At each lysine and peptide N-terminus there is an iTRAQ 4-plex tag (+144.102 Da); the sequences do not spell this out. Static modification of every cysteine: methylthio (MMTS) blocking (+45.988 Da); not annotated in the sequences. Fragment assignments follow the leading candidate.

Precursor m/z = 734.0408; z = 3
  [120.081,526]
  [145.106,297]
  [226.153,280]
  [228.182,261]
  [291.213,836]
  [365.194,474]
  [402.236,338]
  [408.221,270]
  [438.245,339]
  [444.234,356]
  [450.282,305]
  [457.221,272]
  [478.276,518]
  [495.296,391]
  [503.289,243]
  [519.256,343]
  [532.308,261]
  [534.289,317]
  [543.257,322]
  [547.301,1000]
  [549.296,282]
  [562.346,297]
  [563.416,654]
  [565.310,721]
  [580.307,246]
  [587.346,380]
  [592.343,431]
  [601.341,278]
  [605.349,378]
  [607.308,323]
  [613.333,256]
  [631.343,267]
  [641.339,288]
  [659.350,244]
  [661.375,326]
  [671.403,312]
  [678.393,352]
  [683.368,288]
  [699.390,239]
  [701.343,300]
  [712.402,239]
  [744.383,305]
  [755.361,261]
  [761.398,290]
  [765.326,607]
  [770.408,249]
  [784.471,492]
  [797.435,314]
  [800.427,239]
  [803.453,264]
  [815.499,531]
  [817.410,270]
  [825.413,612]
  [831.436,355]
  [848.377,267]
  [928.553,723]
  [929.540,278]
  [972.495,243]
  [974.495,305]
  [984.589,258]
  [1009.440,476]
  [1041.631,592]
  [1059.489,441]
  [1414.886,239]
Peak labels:
120.08 → F immonium
291.21 → y(1)
402.24 → y(6)²⁺
587.35 → y(9)-H2O²⁺
605.35 → y(4)
661.38 → y(10)-NH3²⁺
765.33 → b(5)
1009.44 → b(7)
Top hit: QM[+15.9949]ETDPFIQFVVANEK (90%)
Modifications: oxidation on M2 | Formula: C93[13C]6H154N22[15N]2O30S | Monoisotopic mass: 2199.1125 Da | Precursor mass error: -5.4 ppm | Bond coverage: 5 of 15 | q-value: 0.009 | Precursor neutral mass: 2199.101 Da | Order taken from the database: Q1-D5, P6-F7, I8-F10, A13-E15

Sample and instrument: The sample was obtained from Acidithiobacillus ferrooxidans ATCC 53993. Protease for the digest: trypsin. For these measurements the instrument was TripleTOF 5600.